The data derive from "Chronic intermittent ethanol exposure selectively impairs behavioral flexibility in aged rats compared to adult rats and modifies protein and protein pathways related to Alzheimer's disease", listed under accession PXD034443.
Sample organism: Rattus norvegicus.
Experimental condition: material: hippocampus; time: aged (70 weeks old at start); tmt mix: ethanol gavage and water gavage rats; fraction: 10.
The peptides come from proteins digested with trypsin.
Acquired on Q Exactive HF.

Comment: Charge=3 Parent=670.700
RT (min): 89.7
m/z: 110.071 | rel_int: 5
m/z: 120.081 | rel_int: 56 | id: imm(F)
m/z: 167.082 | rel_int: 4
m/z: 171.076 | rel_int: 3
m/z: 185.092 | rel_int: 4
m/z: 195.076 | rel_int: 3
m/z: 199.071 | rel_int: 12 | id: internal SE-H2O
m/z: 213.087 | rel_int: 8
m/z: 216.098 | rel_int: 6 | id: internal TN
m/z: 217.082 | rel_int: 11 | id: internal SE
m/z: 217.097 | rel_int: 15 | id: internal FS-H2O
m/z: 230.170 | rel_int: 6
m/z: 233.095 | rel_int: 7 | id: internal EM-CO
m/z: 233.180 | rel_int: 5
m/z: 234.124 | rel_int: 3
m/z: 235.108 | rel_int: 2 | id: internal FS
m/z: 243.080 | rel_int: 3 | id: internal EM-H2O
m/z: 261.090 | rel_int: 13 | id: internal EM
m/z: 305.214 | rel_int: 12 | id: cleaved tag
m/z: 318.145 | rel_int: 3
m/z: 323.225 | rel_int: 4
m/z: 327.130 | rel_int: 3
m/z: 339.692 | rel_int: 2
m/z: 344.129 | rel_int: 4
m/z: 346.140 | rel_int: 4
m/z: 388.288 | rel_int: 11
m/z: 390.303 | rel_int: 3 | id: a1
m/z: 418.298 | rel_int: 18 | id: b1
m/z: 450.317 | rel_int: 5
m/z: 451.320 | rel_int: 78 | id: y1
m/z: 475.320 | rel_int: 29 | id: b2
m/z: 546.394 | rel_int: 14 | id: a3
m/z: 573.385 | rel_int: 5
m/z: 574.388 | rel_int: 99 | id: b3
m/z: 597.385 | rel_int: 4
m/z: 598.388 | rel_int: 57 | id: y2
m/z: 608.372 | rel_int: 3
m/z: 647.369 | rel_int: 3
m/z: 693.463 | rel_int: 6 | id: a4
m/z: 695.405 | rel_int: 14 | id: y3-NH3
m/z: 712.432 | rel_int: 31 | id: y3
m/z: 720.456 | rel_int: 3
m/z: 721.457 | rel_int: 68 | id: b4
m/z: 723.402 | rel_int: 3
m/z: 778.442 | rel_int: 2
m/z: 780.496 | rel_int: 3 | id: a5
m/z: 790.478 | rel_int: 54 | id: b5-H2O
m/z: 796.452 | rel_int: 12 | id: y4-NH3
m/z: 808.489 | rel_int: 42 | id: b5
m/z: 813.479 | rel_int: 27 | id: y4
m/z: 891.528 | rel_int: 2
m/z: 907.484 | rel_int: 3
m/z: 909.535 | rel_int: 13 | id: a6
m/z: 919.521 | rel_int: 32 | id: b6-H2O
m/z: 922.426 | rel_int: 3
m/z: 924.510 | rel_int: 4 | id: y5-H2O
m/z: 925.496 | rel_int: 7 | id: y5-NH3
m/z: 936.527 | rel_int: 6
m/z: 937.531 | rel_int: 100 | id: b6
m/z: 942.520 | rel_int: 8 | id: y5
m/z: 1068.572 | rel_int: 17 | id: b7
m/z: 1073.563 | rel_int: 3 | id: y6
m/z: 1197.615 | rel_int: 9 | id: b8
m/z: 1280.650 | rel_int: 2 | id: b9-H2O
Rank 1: [TMTpro]-LGVFSEMETNFK[TMTpro] [confident, 99%]
Mods: a TMTpro tag on the N-terminus and a TMTpro tag on K12
Elemental formula: C79[13C]14H146N16[15N]4O26S
Theoretical neutral mass: 2009.0789 Da
Share of listed intensity explained: 89%
Backbone bonds with an ion: 11 of 11
Source protein: Fibroblast growth factor (Acidic) intracellular binding protein, isoform CRA_d (Fibp, A6HZ60)
Protein positions: 269-280
Neutral mass: 2009.078 Da